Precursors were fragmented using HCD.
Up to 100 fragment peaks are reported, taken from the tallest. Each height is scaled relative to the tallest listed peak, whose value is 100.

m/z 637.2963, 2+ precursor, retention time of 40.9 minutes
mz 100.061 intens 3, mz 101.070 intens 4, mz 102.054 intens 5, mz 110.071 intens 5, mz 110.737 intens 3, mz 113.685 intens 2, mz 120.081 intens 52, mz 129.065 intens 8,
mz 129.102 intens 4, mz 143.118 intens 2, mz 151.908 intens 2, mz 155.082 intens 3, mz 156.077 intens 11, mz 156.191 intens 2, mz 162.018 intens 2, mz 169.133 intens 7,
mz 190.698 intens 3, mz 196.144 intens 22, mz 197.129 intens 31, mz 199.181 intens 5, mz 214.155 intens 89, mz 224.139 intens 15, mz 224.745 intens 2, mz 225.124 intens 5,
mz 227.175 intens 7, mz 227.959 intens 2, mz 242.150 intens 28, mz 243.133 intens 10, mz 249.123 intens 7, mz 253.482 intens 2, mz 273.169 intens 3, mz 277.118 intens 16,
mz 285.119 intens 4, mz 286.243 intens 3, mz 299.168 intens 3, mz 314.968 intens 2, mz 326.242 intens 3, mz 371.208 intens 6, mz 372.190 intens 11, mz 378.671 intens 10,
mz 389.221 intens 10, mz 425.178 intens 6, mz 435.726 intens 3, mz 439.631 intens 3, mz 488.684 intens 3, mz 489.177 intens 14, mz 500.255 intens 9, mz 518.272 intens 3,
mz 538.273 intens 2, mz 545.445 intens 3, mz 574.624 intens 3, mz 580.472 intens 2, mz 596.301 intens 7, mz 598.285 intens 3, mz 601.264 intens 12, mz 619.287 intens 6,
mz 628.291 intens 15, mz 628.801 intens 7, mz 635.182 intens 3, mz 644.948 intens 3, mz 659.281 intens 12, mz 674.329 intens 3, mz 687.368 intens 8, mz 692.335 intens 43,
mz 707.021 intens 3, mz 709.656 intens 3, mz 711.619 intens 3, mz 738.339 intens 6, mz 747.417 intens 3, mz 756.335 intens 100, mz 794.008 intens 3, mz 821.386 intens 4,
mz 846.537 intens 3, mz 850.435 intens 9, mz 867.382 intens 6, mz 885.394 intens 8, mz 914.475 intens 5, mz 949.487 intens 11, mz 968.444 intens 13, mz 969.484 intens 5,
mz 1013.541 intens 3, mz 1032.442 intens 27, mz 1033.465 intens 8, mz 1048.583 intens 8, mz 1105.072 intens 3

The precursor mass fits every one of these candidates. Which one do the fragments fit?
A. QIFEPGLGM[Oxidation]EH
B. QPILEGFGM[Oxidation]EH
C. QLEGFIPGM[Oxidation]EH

A fits best.

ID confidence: 99%
Peak identities: a1 101.070, imm. E 102.054, imm. H 110.071, imm. F 120.081, internal PG 155.082, y1 156.077, a2 214.155, b2-H2O 224.139, b2-NH3 225.124, b2 242.150, internal FE-CO 249.123, internal FE 277.118, y2 285.119, b3-H2O 371.208, b3-NH3 372.190, y7++ 378.671, b3 389.221, y4-CH4SO 425.178, y4 489.177, b4-H2O 500.255, b5-NH3 598.285, internal PGLGM[Oxidation]E 601.264, p-H2O++ 628.291, y6 659.281, y7-CH4SO 692.335, y7 756.335, y9-CH4SO 968.444, y9 1032.442